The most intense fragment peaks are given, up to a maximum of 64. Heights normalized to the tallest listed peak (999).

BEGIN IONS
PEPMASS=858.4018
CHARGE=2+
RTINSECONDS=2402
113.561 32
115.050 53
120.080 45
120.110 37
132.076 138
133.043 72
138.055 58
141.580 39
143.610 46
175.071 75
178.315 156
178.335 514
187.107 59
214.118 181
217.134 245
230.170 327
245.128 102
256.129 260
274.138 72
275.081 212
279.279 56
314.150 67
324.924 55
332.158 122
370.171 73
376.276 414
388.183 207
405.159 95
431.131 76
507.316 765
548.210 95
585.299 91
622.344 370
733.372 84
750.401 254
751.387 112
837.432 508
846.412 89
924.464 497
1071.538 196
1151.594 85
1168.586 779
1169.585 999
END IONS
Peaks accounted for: y1+ +K(tmt) (376.276), y2+ +M (507.316), y3+ +D (622.344), y4+ +Q (750.401), y5+ +S (837.432), y6+ +S (924.464), y7+ +F (1071.538), y8+ +P (1168.586), b2+ +SS (175.071), b3+ +V (274.138), b4+ +N (388.183), b5+ +C(cam) (548.210), y4-NH3+ (733.372), b3-H2O+ (256.129), b4-H2O+ (370.171), int SV (187.107), int VN (214.118), int PF-CO (217.134), int PF (245.128), int NC(cam) (275.081), int PFS-H2O (314.150), int PFS (332.158), int C(cam)PF (405.159), immonium F (120.080), immonium C(cam) (133.043), intact tag (230.170), y8+ 13C (1169.585)
Rank 1: SSVNC(cam)PFSSQDMK(tmt)
Conf.: 99%
Modified residues: carbamidomethylation on C5 and a TMT 6/10/11-plex tag on K13
Theoretical neutral mass: 1714.7857 Da
Protein: ATP-dependent RNA helicase A (DHX9, Q08211)
Taxon: Homo sapiens
Stretches of unproven order: none

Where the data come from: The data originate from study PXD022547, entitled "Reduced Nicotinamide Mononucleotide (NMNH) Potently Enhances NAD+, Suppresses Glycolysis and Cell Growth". Sample from Homo sapiens. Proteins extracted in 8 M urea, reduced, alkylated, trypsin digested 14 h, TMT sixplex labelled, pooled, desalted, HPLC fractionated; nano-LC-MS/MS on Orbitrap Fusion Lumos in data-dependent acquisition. Conditions of this sample: material: cultured cells. The digesting enzyme was trypsin. Acquisition details: instrument Orbitrap Fusion Lumos, fragmentation HCD.